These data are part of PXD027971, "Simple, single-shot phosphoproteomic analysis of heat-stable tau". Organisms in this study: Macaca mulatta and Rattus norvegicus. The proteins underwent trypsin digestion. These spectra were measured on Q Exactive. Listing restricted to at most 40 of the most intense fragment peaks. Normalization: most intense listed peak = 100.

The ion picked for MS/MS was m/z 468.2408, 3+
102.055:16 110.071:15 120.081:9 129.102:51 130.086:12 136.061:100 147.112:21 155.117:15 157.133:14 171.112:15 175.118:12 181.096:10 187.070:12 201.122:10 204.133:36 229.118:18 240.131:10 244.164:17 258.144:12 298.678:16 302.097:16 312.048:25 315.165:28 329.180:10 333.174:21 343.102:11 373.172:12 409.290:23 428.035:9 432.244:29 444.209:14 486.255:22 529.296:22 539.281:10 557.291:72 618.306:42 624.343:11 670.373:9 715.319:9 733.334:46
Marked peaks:
- y(1), 147.112
- y(2), 204.133
- y(3), 333.174
- y(4), 432.244
- y(6), 618.306
- y(7), 733.334
- b(2), 258.144
- b(3), 373.172
- b(4), 486.255
- b(5), 557.291
- b(6), 670.373
- y(1)-H2O, 129.102
- y(1)-NH3, 130.086
- y(3)-H2O, 315.165
- y(7)-H2O, 715.319
- b(2)-H2O, 240.131
- b(5)-H2O, 539.281
- a(5), 529.296
- internal GE, 187.070
- internal DI-CO, 201.122
- internal DI, 229.118
- internal N(+0.98)GE, 302.097
- immonium E, 102.055
Putative peptide: KEDIAIN(+0.98)GEVEGK
Confidence: 99%
Modifications: deamidation on N7
Elemental formula: C59H99N15O24
Calculated mass: 1401.6987 Da
Intensity explained: 62%
Source protein: Neurofilament medium polypeptide (Nefm, P12839)
Taxon: Rattus norvegicus
Measured neutral mass: 1401.701 Da